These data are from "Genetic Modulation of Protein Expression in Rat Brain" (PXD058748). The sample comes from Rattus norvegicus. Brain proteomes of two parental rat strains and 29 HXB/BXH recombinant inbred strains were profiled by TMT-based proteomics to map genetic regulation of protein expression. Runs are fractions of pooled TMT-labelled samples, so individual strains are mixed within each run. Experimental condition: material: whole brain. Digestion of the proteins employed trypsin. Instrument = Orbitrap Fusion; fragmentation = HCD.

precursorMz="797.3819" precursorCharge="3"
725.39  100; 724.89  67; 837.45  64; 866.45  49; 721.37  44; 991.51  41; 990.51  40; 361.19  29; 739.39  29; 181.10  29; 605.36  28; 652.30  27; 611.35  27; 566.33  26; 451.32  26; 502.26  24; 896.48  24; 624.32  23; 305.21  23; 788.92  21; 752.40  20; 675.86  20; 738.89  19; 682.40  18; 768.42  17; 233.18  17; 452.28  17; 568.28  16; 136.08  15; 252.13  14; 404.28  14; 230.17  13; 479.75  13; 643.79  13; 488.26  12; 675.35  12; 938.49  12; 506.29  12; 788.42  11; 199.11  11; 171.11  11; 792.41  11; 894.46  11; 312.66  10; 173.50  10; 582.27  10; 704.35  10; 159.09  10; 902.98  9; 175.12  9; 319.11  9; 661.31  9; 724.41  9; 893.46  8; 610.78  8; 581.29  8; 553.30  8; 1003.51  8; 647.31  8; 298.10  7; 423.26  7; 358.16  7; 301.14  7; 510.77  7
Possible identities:
  (tmtpro)-FNWNHC(cam)GTMTPEC(cam)K(tmtpro)	very high
Modifications: a TMTpro tag on the N-terminus, carbamidomethylation on C6, carbamidomethylation on C13 and a TMTpro tag on K14
Precursor error: -1.0 ppm
Assigned peaks:
725.39  100 ?; 724.89  67 ?; 837.45  64 y4; 866.45  49 b4; 721.37  44 ?; 991.51  41 ?; 990.51  40 ?; 361.19  29 ?; 739.39  29 ?; 181.10  29 ?; 605.36  28 ?; 652.30  27 b8-H2O^2; 611.35  27 y2; 566.33  26 b2; 451.32  26 y1; 502.26  24 b5^2; 896.48  24 ?; 624.32  23 ?; 305.21  23 intact tag; 788.92  21 ?; 752.40  20 b3; 675.86  20 ?; 738.89  19 ?; 682.40  18 ?; 768.42  17 ?; 233.18  17 ?; 452.28  17 b1; 568.28  16 ?; 136.08  15 ?; 252.13  14 ?; 404.28  14 ?; 230.17  13 ?; 479.75  13 ?; 643.79  13 ?; 488.26  12 ?; 675.35  12 ?; 938.49  12 y5; 506.29  12 ?; 788.42  11 ?; 199.11  11 ?; 171.11  11 ?; 792.41  11 ?; 894.46  11 ?; 312.66  10 ?; 173.50  10 ?; 582.27  10 b6^2; 704.35  10 ?; 159.09  10 imm W; 902.98  9 ?; 175.12  9 ?; 319.11  9 int(C(cam)GT); 661.31  9 b8^2; 724.41  9 a3; 893.46  8 ?; 610.78  8 b7^2; 581.29  8 ?; 553.30  8 ?; 1003.51  8 b5; 647.31  8 ?; 298.10  7 ?; 423.26  7 ?; 358.16  7 ?; 301.14  7 ?; 510.77  7 ?